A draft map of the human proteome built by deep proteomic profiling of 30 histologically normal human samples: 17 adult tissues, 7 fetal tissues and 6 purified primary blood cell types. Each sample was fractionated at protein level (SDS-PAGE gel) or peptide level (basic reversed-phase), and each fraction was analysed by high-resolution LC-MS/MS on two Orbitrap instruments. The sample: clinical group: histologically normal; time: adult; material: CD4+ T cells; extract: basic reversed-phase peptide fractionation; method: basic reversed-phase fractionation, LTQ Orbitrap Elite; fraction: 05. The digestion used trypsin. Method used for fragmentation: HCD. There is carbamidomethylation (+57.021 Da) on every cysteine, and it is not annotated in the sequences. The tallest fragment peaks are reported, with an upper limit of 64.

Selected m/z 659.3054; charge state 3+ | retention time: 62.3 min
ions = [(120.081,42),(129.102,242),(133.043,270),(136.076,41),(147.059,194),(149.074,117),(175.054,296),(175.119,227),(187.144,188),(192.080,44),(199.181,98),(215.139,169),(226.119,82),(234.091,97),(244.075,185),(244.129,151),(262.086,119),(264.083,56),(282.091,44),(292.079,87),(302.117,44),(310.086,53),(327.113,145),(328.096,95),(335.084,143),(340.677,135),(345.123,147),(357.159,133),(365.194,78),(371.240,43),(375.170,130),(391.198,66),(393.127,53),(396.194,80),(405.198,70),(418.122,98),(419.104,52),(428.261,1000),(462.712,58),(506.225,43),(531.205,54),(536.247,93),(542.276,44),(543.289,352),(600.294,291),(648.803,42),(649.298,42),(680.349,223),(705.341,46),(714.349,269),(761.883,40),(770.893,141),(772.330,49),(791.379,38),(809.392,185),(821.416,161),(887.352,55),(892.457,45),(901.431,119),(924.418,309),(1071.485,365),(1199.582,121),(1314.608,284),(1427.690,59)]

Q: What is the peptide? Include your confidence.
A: (carb)-MCTLIDKFDEHDGPVR
Conf.: confident, 99%

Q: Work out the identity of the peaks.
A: 175.119 y1, 371.240 y3, 428.261 y4, 543.289 y5, 680.349 y6, 340.677 y6^2+, 809.392 y7, 405.198 y7^2+, 924.418 y8, 462.712 y8^2+, 1071.485 y9, 536.247 y9^2+, 1199.582 y10, 600.294 y10^2+, 1314.608 y11, 1427.690 y12, 714.349 y12^2+, 770.893 y13^2+, 821.416 y14^2+, 901.431 y15^2+, 175.054 b1, 335.084 b2, 791.379 y7-18, 396.194 y7-18^2+, 648.803 y11-18^2+, 649.298 y11-17^2+, 705.341 y12-18^2+, 761.883 y13-18^2+, 418.122 b3-18, 531.205 b4-18, 147.059 a1, 187.144 internal TL-28, 215.139 internal TL, 234.091 internal CT-28, 244.075 internal CT-18, 244.129 internal DK, 262.086 internal CT, 357.159 internal CTL-18, 375.170 internal CTL, 391.198 internal DKF, 506.225 internal DKFD, 120.081 immonium F, 133.043 immonium C(cam)

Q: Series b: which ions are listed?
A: b1 and b2.

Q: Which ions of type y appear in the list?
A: y1, y3, y4, y5, y6, y7, y8, y9, y10, y11, y12, y13, y14 and y15.

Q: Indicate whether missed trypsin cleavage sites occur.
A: The chain stayed uncut after K7, which makes 1.